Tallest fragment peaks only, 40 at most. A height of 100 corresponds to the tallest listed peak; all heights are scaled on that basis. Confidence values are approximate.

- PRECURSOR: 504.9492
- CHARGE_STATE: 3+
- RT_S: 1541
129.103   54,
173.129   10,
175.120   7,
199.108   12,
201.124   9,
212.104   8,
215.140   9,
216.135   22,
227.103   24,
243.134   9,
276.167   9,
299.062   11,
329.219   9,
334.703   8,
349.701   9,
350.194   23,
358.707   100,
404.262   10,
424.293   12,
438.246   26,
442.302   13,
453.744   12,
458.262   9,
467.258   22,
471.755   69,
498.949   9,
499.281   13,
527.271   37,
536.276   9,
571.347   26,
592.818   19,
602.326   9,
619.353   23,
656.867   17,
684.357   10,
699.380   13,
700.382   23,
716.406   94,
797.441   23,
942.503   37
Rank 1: LSKLEPEPNTKTR (99%)
Modifications: none
Molecular formula: C65H113N19O22
Calculated monoisotopic mass: 1511.8308 Da
Intensity explained: 90%
Protein match: Syntaxin-18 (STX18, Q9P2W9)
Residues: 166-178
Organism: Homo sapiens
Peaks accounted for: 358.707 (y6 2+), 716.406 (y6), 471.755 (y8 2+), 527.271 (y9-H2O 2+), 942.503 (y8), 571.347 (b5), 438.246 (y11 3+), 227.103 (int. EP), 797.441 (b7), 619.353 (y5), 350.194 (y6-NH3 2+), 700.382 (y12 2+), 216.135 (int. SK), 467.258 (y12 3+), 592.818 (y10 2+), 656.867 (y11 2+), 442.302 (b4), 699.380 (y6-NH3), 499.281 (precursor-NH3 3+), 199.108 (int. EP-CO), 424.293 (b4-H2O), 404.262 (y3), 173.129 (a2), 498.949 (precursor-H2O 3+), 536.276 (y9 2+), 201.124 (b2), 215.140 (int. LE-CO), 602.326 (y5-NH3), 276.167 (y2), 329.219 (b3), 349.701 (y6-H2O 2+), 243.134 (int. LE), 458.262 (int. SKLE), 334.703 (b6 2+), 212.104 (int. PN), 175.120 (y1)

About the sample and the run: The sample was taken from Homo sapiens. Proteins were subjected to digestion with trypsin. Peptides were fragmented with HCD.